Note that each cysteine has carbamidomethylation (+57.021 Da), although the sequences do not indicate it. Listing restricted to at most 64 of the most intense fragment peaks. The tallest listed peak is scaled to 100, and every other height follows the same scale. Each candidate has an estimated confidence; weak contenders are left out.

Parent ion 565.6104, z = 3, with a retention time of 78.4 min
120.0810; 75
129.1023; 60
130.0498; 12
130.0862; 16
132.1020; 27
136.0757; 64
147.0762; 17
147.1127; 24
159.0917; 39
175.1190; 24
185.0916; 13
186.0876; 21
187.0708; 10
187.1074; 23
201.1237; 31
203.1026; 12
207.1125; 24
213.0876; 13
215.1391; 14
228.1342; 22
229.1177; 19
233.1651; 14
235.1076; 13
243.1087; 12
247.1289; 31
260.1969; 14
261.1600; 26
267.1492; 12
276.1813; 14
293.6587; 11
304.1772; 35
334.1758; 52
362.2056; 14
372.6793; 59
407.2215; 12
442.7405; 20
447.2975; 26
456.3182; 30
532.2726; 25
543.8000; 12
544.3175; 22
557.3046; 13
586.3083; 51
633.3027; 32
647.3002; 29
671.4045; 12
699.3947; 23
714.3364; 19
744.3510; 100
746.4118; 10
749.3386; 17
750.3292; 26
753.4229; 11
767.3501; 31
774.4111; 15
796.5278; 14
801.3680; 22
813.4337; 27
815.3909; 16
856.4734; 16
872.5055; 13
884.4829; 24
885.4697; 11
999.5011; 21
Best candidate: QHCLLDIAPDEVER
Confidence: strong
Runners-up: -
Formula: C71H115N21O25S; Monoisotopic mass: 1693.8094 Da; Error: +0.0 ppm; Bond coverage: 6 of 13; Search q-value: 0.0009; Protein match: Tight junction protein ZO-1 (NEMVEDRAFT_v1g242549, A7S398); Position in protein: 318-331; Organism: Nematostella vectensis; Precursor neutral mass: 1693.809 Da; Peptide ends: one end was not made by the enzyme
Peaks accounted for: 175.1190 -> y1; 372.6793 -> y6^2; 532.2726 -> y4; 647.3002 -> y5; 744.3510 -> y6; 749.3386 -> b6-H2O; 750.3292 -> b6-NH3; 767.3501 -> b6; 815.3909 -> y7

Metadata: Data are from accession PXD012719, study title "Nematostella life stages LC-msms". Sampled organism(s): Nematostella vectensis. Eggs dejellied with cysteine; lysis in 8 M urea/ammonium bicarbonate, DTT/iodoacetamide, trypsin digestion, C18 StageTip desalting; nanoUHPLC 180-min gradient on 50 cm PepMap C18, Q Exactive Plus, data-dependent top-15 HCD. The enzyme used for digestion was trypsin. Ion dissociation was performed by HCD.